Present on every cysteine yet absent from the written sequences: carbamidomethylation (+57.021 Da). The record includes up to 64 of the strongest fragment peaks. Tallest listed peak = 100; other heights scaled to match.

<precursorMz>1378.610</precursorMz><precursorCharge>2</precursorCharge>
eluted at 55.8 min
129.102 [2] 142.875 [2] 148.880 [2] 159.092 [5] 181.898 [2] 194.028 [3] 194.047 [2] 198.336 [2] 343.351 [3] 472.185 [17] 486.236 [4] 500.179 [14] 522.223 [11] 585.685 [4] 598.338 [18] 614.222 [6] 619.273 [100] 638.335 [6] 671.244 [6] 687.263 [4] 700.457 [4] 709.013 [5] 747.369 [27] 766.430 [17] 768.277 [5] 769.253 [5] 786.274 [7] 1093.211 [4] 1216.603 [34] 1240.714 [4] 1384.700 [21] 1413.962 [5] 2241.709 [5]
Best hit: [Gln->pyro-Glu]-QSDWNGDLDGDWPAPMLQKPPYQD (0.90)
Theoretical neutral mass: 2755.1860 Da | Explained intensity: 77% | Bond coverage: 9 of 23 | Neutral mass: 2755.205 Da | Order taken from the database: Q1-W4, L8-W12, P13-A14, P15-Q18, P21-D24
Ions assigned: 619.273 is y5; 1216.603 is y10; 747.369 is y6; 1384.700 is y12; 598.338 is internal-PMLQK; 472.185 is a4; 500.179 is b4; 522.223 is y4; 786.274 is b7; 671.244 is b6; 638.335 is internal-PAPMLQ; 614.222 is b5; 159.092 is W immonium; 486.236 is internal-PPYQ

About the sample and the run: Biological source: Homo sapiens. Method used for fragmentation: HCD.